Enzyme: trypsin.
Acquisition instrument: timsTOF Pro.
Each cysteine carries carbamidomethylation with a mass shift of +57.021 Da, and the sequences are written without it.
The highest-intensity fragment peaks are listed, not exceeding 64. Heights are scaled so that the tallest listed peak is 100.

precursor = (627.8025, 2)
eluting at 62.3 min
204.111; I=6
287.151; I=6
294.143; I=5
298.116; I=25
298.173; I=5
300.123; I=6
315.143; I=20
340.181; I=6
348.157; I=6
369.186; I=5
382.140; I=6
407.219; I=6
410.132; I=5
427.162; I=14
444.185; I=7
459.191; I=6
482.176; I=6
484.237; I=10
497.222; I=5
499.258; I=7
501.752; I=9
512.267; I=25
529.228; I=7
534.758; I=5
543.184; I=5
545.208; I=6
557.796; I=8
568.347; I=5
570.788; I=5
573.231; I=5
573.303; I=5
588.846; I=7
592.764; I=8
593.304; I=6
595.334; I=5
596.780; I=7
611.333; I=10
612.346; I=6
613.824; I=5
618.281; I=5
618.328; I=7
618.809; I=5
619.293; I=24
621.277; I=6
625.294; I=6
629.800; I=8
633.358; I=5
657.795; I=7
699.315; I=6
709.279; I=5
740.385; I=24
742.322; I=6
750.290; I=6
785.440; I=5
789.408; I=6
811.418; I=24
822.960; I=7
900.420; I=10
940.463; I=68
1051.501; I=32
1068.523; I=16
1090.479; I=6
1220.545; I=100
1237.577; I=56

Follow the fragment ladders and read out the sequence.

The precursor appears at m/z 627.8025 with charge 2+; its neutral mass is 1253.590 Da.

Here is the y series, read from the C-terminus and starting from water plus a proton (19.018):
y? 512.267: +493.249 = an unread stretch
y? 611.333: +99.066 = V
y? 740.385: +129.052 = E
y? 811.418: +71.033 = A
y? 940.463: +129.045 = E
y? 1068.523: +128.060 = Q
Mass difference, last y ion to MH+: 186.07 = W

Stepping through the b ions from the N-terminus, beginning from a proton (1.007):
b2 315.143: +314.136 = a gap that may be Q + W (this step gives no order)
b3 444.185: +129.042 = E

So far the sequence reads WQEAEV[gap 493.249], with masses in place of the unread parts.

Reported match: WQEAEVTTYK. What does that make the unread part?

493.249 = TTYK (calculated 493.254)
Calculated mass 1253.593 Da; observed 1253.590 Da.

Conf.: 0.99
Assignments: 940.46 (y8) | 1051.50 (y9-NH3) | 298.12 (b2-NH3) | 512.27 (y4) | 740.39 (y6) | 619.29 (precursor-NH3++) | 811.42 (y7) | 315.14 (b2) | 1068.52 (y9) | 427.16 (b3-NH3) | 611.33 (y5) | 444.19 (b3) | 1090.48 (b9-H2O) | 287.15 (a2) | 618.81 (precursor-H2O++) | 497.22 (b4-H2O) | 534.76 (y9++)